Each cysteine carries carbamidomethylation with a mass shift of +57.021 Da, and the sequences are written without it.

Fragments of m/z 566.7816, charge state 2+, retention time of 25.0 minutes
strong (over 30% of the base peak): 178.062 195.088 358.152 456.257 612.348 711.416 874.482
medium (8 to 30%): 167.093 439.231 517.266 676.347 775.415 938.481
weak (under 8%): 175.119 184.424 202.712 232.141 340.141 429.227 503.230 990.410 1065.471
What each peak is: 195.088: b2 | 874.482: y8-CH4SO | 358.152: b3 | 612.348: y6-CH4SO | 711.416: y7-CH4SO | 456.257: y4-CH4SO | 676.347: y6 | 938.481: y8 | 167.093: a2 | 775.415: y7 | 340.141: b3-H2O | 503.230: y4-NH3 | 175.119: y1
What it could be: {"GHYVGVPTM[Oxidation]R": 0.90}
Theoretical neutral mass: 1131.5495 Da; Mass error: -0.8 ppm; Explained intensity: 84%; Backbone bonds with an ion: 4 of 9; Protein match: Nebulin (Neb, A0A571BF58); Position in protein: 4983-4992; Precursor neutral mass: 1131.549 Da

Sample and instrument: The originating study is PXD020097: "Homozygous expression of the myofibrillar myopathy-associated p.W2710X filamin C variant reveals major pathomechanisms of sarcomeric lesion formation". Species of origin: Mus musculus. Recorded for this sample: material: soleus muscle fiber sarcoplasm, laser-microdissected; extract: tryptic digest. Protease used: trypsin. Acquired on Q Exactive.